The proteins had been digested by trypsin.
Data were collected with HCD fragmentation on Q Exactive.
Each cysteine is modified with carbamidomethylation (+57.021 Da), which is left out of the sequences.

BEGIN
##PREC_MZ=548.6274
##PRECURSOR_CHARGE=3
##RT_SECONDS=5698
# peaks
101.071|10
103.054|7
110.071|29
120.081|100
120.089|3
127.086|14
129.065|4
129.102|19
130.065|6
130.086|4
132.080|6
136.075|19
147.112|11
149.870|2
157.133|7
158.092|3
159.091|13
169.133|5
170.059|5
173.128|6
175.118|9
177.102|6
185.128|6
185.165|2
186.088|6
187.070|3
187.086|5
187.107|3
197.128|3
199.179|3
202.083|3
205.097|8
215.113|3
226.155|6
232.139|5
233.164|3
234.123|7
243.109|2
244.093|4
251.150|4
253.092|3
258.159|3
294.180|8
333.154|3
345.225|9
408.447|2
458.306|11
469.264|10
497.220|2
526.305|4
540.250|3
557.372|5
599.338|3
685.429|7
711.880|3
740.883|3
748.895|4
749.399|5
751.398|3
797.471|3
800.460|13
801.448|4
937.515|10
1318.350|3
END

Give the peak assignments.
{"immonium F": 120.081, "immonium H": 110.071, "y(7)": 800.460, "y(4)": 458.306, "y(8)": 937.515, "y(8)²⁺": 469.264, "immonium Q": 101.071, "y(1)": 175.118, "y(3)": 345.225, "b(2)": 205.097, "y(6)": 685.429, "a(2)": 177.102, "GQ internal": 186.088, "b(2)-H2O": 187.086, "y(5)": 557.372, "y(2)": 232.139, "y(13)²⁺ iso1": 749.399, "DQ internal": 244.093, "y(13)²⁺": 748.895, "LH internal": 251.150, "y(2)-NH3": 215.113, "y(12)-NH3²⁺": 711.880, "y(10)²⁺": 599.338, "y(1)-NH3": 158.092, "HD internal": 253.092, "b(3)": 333.154, "QN internal": 243.109}

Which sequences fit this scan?
FGQNFLHDQVIIGR (prob. 99%)

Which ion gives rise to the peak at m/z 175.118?
m/z 175.118 corresponds to y(1), i.e. the last residue (R), charge 1+.

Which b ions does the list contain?
b2 and b3.

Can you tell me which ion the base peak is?
m/z 120.081 is labelled immonium F, which refers to the immonium ion of phenylalanine.

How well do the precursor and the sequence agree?
The expected m/z is 548.6266, making the error +1.5 ppm.